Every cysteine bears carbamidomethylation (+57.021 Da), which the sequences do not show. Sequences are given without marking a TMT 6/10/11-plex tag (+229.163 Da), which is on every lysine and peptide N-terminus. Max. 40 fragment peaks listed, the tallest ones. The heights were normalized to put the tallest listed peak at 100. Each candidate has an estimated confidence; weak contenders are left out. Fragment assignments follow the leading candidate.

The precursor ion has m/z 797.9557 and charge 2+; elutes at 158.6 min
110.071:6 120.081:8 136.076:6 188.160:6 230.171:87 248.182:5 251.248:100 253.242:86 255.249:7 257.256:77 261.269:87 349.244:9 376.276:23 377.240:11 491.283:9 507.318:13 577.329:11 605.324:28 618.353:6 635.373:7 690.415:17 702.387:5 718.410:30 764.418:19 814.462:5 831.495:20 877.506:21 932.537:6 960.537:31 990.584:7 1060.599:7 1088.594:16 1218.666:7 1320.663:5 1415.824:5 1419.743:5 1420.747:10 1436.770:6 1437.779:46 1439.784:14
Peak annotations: tag ion (230.171); b6 (960.537); b4 (718.410); b3 (605.324); y1 (376.276); y5 (877.506); b5 (831.495); y4 (764.418); a4 (690.415); b7 (1088.594); y2 (507.318); a3 (577.329); b1 (377.240); a1 (349.244); b2 (491.283); immonium F (120.081); y8 (1218.666); y6 (990.584); y3 (635.373); a7 (1060.599); y3-NH3 (618.353); a6 (932.537); b5-NH3 (814.462)
Assignment: FNNLLEQMK (confidence 99%)
Modifications: only the fixed ones; Elemental formula: C66[13C]8H121N15[15N]2O19S; Theoretical neutral mass: 1593.8954 Da; Mass error: +0.9 ppm; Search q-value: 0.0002; Source protein: Dynein heavy chain, axonemal (MGAL_10B085544, A0A8B6FT09); Neutral mass: 1593.897 Da

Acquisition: Organism(s): Mytilus galloprovincialis. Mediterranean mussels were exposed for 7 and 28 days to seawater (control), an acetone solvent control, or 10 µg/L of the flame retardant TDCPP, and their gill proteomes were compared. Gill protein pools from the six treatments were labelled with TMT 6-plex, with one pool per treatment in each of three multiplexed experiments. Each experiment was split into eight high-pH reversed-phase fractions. Experimental condition: run type: fraction series; material: gills; mixed conditions: control, solvent control (acetone) and TDCPP 10 µg/L at 7 and 28 days; extract: high pH reversed-phase peptide fraction; fraction: fraction 7. The protein sample was treated with trypsin for digestion. Data were collected on LTQ Orbitrap Elite.